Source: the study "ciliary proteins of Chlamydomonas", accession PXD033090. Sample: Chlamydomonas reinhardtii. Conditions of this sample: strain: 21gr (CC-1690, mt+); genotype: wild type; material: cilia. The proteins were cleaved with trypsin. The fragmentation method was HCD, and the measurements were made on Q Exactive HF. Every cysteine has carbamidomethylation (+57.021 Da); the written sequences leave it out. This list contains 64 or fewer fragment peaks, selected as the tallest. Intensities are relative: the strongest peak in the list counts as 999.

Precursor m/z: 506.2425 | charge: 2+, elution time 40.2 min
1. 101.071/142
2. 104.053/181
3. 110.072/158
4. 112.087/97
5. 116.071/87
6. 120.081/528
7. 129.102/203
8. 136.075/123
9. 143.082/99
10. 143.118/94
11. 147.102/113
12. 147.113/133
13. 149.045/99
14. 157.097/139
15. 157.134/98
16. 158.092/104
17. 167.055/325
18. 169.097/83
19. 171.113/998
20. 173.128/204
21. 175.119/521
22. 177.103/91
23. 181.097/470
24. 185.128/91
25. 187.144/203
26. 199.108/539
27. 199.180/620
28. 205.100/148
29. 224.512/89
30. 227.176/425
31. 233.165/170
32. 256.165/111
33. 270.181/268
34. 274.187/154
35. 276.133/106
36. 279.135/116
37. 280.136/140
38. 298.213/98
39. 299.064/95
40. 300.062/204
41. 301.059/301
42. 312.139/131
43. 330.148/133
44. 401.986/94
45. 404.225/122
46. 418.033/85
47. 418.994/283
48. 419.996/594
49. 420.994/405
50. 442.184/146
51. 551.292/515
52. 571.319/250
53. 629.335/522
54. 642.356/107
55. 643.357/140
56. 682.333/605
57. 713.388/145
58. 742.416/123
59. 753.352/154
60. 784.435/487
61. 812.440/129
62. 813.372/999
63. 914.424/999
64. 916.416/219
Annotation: y1+ +R = 175.119 | y3+ +QT = 404.225 | y4+ +F = 551.292 | y5+ +M = 682.333 | y6+ +M = 813.372 | y7+ +T = 914.424 | b2+ +PT = 199.108 | b3+ +M = 330.148 | y1-NH3+ = 158.092 | b2-H2O+ = 181.097 | b3-H2O+ = 312.139 | a2+ = 171.113 | int FQ = 276.133 | Imm-Q = 101.071 | Imm-M = 104.053 | Imm-R-NH3 = 112.087 | Imm-F = 120.081
Best candidate: PTMMFQTR, probability 99%
Molecular formula: C43H70N12O12S2
Theoretical neutral mass: 1010.4678 Da
Share of listed intensity explained: 44%
Cleavages seen: 6 of 7
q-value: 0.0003
Protein's organism: Chlamydomonas reinhardtii
Neutral mass: 1010.470 Da